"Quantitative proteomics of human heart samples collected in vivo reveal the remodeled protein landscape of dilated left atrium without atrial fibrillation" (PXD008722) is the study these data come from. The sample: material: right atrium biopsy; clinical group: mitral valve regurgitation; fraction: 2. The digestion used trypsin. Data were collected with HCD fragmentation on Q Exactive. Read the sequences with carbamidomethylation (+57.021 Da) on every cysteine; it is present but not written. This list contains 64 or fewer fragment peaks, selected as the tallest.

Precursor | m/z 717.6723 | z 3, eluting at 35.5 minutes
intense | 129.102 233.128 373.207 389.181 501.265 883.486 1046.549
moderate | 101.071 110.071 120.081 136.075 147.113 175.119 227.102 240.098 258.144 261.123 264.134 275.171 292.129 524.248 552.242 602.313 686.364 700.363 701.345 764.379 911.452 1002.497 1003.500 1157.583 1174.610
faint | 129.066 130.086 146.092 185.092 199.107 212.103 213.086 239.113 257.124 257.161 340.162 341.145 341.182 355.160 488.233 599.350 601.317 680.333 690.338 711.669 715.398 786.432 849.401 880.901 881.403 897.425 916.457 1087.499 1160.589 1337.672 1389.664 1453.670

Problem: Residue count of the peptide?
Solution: Number of residues: 18.

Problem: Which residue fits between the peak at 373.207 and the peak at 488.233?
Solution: The spacing of 115.026 matches aspartate (D), whose residue mass is 115.027.

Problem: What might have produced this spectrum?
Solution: QQTPDKPSPNM(+15.99)FYIDPEK [99%]

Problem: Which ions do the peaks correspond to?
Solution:
y3+ 373.207
y1-H2O+ 129.102
imm. Y 136.075
y1+ 147.113
b5-H2O+ 552.242
b2-NH3+ 240.098
imm. F 120.081
a1+ 101.071
y2-H2O+ 258.144
y6+ 764.379
y7+ 911.452
b2-H2O+ 239.113
y4+ 488.233
y1-NH3+ 130.086
y5+ 601.317
y12+ 1453.670
b15-NH3++ 881.403
b3-H2O+ 340.162
internal PDK 341.182
b3-NH3+ 341.145
y15++ 897.425
prec-H2O+++ 711.669
y12-CH4SO+ 1389.664
b15-H2O++ 880.901
b6-H2O+ 680.333
b2+ 257.124
Looks chimeric with: PYQYPALTPEQK (2+, m/z 717.87): b2+ 261.123, y2+ 275.171, b3+ 389.181, y4+ 501.265, y5+ 602.313, y6+ 715.398, y7+ 786.432, y8+ 883.486, y9+ 1046.549, y10+ 1174.610, y11+ 1337.672